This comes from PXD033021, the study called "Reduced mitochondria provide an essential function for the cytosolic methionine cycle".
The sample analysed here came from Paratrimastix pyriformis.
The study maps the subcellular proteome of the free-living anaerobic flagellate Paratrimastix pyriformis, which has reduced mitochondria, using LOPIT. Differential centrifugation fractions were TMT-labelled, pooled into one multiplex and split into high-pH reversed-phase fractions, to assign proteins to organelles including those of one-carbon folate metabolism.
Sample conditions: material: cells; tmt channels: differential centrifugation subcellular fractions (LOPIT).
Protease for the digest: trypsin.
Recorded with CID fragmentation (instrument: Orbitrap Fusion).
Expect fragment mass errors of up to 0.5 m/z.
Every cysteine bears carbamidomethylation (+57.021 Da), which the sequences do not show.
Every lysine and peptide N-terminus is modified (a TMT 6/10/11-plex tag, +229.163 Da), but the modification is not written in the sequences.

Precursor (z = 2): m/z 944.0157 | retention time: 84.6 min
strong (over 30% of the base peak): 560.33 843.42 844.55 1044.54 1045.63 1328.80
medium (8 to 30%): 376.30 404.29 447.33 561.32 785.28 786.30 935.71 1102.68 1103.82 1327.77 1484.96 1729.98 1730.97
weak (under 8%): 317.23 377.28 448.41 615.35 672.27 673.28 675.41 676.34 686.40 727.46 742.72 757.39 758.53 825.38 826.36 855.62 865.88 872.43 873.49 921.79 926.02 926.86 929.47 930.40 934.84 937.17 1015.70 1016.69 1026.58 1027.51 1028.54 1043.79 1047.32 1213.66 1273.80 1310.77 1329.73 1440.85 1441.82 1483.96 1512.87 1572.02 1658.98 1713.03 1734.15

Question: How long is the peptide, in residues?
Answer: Residue count: 15.

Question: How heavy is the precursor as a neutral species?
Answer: Computed: 1886.017 Da. Method: (m/z − 1.00728) × 2.

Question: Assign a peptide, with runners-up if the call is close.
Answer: {"SSPNGISGDPADIAK": "confident"}

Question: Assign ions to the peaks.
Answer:
447.33,y2+
560.33,y3+
675.41,y4+
843.42,y6+
1015.70,y8+
1102.68,y9+
1483.96,y13+
742.72,y13++
786.30,y14++
317.23,b1+
404.29,b2+
615.35,b4+
672.27,b5+
785.28,b6+
872.43,b7+
929.47,b8+
1044.54,b9+
1327.77,b12+
1440.85,b13+
825.38,y6-H2O+
855.62,b7-NH3+
1026.58,b9-H2O+
1027.51,b9-NH3+
1310.77,b12-NH3+
757.39,a6+
376.30,y1+ or a2+
448.41,y2+ isotope
561.32,y3+ isotope
676.34,y4+ isotope
873.49,b7+ isotope
930.40,b8+ isotope
1016.69,y8+ isotope
1028.54,b9-NH3+ isotope

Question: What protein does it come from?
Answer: Ion-transporting P-type ATPase (PAPYR_5948, A0ABQ8UIY2), residues 69 to 83.

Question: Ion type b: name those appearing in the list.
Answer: b1, b2, b4, b5, b6, b7, b8, b9, b12 and b13.

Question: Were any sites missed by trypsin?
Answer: It has none.